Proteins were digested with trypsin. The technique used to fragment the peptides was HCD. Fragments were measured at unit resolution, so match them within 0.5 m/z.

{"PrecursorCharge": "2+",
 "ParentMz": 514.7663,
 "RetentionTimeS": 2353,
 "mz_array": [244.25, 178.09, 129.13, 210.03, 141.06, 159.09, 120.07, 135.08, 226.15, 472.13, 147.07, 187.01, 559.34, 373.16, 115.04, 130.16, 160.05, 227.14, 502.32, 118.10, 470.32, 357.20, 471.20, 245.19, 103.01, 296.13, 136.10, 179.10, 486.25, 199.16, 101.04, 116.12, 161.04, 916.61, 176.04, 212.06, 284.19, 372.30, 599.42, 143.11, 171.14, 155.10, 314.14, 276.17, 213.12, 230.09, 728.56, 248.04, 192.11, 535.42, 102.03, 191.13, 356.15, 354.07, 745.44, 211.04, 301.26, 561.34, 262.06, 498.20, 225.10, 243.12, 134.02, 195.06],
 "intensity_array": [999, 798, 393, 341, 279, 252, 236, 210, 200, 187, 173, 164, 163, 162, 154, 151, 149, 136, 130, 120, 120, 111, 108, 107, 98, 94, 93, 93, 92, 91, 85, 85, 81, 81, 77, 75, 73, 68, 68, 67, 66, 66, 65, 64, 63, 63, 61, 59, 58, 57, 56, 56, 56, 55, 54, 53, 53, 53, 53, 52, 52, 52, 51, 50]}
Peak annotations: y2 244.25; y1-H2O 129.13; a2 159.09; y2-H2O 226.15; y1 147.07; b2 187.01; y4 470.32; y3 357.20; b3-NH3 284.19; y5 599.42
Match: ADNEELLPK
Chance of being right: 0.99
Lower-ranked matches: nothing close
Elemental formula: C44H73N11O17
Backbone bonds with an ion: 6 of 8
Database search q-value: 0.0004
Observed mass: 1027.518 Da
Stretches of unproven order: A1-D2, N3-E4